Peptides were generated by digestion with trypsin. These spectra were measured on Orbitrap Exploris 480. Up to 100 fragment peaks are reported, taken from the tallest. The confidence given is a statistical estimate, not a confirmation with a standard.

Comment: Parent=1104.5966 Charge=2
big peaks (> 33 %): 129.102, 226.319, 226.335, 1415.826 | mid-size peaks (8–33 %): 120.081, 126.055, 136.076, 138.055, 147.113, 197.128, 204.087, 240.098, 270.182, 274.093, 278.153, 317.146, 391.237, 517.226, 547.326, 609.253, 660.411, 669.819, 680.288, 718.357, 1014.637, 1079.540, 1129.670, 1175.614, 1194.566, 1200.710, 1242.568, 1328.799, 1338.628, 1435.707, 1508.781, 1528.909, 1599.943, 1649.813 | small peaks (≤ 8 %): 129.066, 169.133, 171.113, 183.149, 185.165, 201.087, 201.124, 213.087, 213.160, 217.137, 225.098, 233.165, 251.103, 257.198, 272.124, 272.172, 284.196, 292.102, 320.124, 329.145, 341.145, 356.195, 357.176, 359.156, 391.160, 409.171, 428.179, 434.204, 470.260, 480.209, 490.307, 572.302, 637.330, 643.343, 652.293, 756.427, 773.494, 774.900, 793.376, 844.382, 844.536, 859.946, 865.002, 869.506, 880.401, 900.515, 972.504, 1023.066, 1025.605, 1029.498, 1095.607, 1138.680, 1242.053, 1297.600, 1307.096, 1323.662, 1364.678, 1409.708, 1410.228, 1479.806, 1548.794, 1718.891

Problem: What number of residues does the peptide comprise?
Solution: Its length is 22 residues.

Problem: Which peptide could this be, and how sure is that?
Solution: {"YSSAAEAISKADGLAIIGVLMK": "99%"}

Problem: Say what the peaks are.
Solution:
m/z 129.102: y1-H2O
m/z 136.076: imm. Y
m/z 147.113: y1
m/z 171.113: internal-GL
m/z 185.165: internal-VL-CO
m/z 201.087: internal-AE
m/z 201.124: internal-IS
m/z 213.160: internal-VL
m/z 251.103: b2
m/z 270.182: internal-IGV
m/z 272.124: internal-AAE
m/z 278.153: y2
m/z 284.196: internal-IIG
m/z 317.146: internal-SSAA
m/z 320.124: b3-H2O
m/z 357.176: internal-ADGL
m/z 359.156: internal-SAAE
m/z 391.160: b4-H2O
m/z 391.237: y3
m/z 409.171: b4
m/z 480.209: b5
m/z 490.307: y4
m/z 547.326: y5
m/z 609.253: b6
m/z 652.293: a7
m/z 660.411: y6
m/z 680.288: b7
m/z 718.357: b15²⁺
m/z 773.494: y7
m/z 774.900: b16²⁺
m/z 793.376: b8
m/z 844.536: y8
m/z 859.946: b18²⁺
m/z 865.002: y17²⁺
m/z 880.401: b9
m/z 900.515: y18²⁺
m/z 1014.637: y10
m/z 1023.066: y21²⁺
m/z 1079.540: b11
m/z 1095.607: precursor-H2O²⁺
m/z 1129.670: y11
m/z 1194.566: b12
m/z 1200.710: y12
m/z 1328.799: y13
m/z 1364.678: b14
m/z 1415.826: y14
m/z 1435.707: b15
m/z 1528.909: y15
m/z 1548.794: b16
m/z 1599.943: y16
m/z 1718.891: b18